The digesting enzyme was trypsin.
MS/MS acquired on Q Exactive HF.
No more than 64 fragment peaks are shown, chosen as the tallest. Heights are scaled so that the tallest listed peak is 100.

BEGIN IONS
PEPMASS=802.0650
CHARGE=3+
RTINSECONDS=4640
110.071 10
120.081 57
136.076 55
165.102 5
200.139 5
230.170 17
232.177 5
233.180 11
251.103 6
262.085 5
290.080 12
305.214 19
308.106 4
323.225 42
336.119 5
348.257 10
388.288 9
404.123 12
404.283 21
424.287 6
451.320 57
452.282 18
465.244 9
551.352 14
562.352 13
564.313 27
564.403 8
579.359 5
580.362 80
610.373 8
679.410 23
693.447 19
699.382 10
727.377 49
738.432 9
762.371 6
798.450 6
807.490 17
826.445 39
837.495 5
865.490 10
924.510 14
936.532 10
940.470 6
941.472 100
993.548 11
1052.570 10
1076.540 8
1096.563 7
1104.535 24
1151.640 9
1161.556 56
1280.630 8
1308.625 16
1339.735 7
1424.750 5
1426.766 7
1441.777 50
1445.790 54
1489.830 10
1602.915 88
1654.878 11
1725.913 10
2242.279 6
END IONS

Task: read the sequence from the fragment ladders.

Neutral mass 2403.173 Da (precursor m/z 802.0650, 3+).

y ions: C-terminus first, starting mass water plus a proton (19.018):
y1 451.320: +432.302 = K(+304.21)
y2 580.362: +129.042 = E
y3 693.447: +113.085 = L/I
y4 807.490: +114.043 = N
y5 936.532: +129.042 = E
y6 1096.563: +160.031 = C(+57.02)
Gap from the last y ion to MH+: 1307.62 = a gap of unknown composition

The b-ion series, read from the N-terminus, with a start of 1.007 (one proton):
b1 404.283: +403.276 = V with the terminal +304.21
b2 564.313: +160.030 = C(+57.02)
b3 727.377: +163.064 = Y
b4 826.445: +99.068 = V
b5 941.472: +115.027 = D
b6 1104.535: +163.063 = Y
b7 1161.556: +57.021 = G
b8 1308.625: +147.069 = F

With a calculated mass of 2403.174 Da, (tmtpro)-VC(cam)YVDYGFC(cam)ENIEK(tmtpro) is the matched peptide. These steps cannot tell L from I.

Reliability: 99%
Fragment matches: 120.08: immonium F | 136.08: immonium Y | 262.09: internal C(cam)E-CO | 290.08: internal C(cam)E | 305.21: tag ion | 308.11: internal FC(cam) | 336.12: internal DYG | 404.12: internal C(cam)EN | 404.28: b1 | 451.32: y1 | 562.35: y2-H2O | 564.31: b2 | 580.36: y2 | 693.45: y3 | 699.38: a3 | 727.38: b3 | 798.45: a4 | 807.49: y4 | 826.45: b4 | 936.53: y5 | 941.47: b5 | 1076.54: a6 | 1096.56: y6 | 1104.54: b6 | 1161.56: b7 | 1280.63: a8 | 1308.63: b8